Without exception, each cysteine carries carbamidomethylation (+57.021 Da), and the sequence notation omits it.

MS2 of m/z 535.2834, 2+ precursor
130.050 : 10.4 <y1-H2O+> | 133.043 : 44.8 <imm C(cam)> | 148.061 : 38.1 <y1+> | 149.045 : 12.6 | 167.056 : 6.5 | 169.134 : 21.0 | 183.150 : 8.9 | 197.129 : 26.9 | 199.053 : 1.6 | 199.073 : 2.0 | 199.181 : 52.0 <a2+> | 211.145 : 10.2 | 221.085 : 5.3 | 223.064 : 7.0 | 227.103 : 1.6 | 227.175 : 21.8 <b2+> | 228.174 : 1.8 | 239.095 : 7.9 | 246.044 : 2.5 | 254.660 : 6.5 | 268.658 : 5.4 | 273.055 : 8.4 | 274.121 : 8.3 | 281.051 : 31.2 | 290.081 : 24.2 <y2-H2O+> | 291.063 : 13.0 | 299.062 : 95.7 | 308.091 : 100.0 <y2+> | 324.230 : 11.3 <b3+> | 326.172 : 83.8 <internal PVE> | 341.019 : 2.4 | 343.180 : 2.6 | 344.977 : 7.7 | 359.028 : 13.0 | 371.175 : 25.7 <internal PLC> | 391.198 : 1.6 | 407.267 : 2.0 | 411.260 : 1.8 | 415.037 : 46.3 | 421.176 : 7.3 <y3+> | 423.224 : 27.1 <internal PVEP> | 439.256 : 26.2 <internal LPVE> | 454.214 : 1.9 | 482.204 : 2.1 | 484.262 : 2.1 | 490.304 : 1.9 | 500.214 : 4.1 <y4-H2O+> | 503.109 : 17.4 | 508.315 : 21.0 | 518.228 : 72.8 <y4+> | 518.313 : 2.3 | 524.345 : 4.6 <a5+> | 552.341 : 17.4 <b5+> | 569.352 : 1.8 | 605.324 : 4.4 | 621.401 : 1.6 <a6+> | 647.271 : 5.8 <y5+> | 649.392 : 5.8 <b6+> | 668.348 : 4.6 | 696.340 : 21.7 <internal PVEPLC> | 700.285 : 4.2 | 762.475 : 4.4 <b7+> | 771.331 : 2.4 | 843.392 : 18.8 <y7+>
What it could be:
#1 LLPVEPLCE | firm
PTMs: only the fixed ones
Elemental formula: C48H80N10O15S
Mass error: -0.3 ppm
Matched intensity: 60%
Cleavages seen: 7 of 8
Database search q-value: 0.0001
From protein: Fumarylacetoacetase (LOC113499314, A0A7E5W5P6)
Residues: 415-423
Protein's organism: Trichoplusia ni
Order not fixed by the main ion series: none

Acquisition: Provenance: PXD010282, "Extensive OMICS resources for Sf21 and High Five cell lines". Species in the dataset: Spodoptera frugiperda and Trichoplusia ni. Sample conditions: strain: High Five; material: cells; extract: tryptic peptides, high pH reversed-phase prefractionated; method: MaxQuant Andromeda peak list, HCD FTMS. The digesting enzyme was trypsin. Where isotope peaks gave a fragment's charge, it was converted to its singly charged m/z.